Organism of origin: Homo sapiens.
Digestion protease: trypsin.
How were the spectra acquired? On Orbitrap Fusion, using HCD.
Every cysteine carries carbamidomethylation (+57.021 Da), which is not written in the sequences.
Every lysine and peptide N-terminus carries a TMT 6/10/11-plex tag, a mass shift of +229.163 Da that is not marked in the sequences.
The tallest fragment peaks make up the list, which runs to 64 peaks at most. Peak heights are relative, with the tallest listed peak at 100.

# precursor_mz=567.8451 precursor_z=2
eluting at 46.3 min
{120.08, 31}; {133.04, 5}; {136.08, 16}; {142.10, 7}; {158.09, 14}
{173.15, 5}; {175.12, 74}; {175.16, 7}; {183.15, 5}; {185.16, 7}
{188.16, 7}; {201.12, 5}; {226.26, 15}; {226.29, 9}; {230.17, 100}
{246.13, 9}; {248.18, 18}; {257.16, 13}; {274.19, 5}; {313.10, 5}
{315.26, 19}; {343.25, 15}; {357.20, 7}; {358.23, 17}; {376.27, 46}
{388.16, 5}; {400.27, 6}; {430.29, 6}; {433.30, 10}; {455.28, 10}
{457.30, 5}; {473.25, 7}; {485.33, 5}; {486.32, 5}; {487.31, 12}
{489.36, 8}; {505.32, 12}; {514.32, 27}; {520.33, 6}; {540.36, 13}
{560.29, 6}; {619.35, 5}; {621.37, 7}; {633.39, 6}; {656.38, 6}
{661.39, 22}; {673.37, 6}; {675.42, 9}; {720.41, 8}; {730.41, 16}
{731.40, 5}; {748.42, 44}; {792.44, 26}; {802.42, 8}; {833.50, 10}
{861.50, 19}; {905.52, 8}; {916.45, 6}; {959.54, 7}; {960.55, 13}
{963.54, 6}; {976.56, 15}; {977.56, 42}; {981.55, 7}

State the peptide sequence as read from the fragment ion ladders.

The precursor sits at m/z 567.8451 with charge 2+, so the neutral mass is 1133.676 Da.

Start at 19.018 (water plus a proton) and follow the y series from the C-terminus:
y1 175.12: +156.10 = R
y2 274.19: +99.07 = V
y(n) 621.37: +347.18 = a stretch that the mass alone does not identify
y(n) 792.44: +171.07 = tentatively G + N, order unknown
Beyond the last y ion, up to the whole peptide (MH+): 342.24 = L/I with the terminal +229.16

The b-ion series, read from the N-terminus, with a start of 1.007 (one proton):
b1 343.25: +342.24 = L/I with the terminal +229.16
b2 400.27: +57.02 = G
b3 514.32: +114.05 = N
b4 661.39: +147.07 = F
b5 748.42: +87.03 = S
b6 861.50: +113.08 = L/I
From the final b ion to the full peptide (MH+, water subtracted): 255.17 = tentatively R + V, order unknown

The peptide IGNFSIVR is the match, with a theoretical mass of 1133.676 Da. The steps do not tell L from I, so the letters chosen there are not shown by the ladders.

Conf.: 0.99
Identified fragments: 120.08 imm(F) | 158.09 y_1-NH3 | 175.12 y_1 | 230.17 cleaved tag | 257.16 y_2-NH3 | 274.19 y_2 | 315.26 a_1 | 343.25 b_1 | 400.27 b_2 | 486.32 a_3 | 514.32 b_3 | 621.37 y_5 | 633.39 a_4 | 661.39 b_4 | 730.41 b_5-H2O | 748.42 b_5 | 792.44 y_7 | 861.50 b_6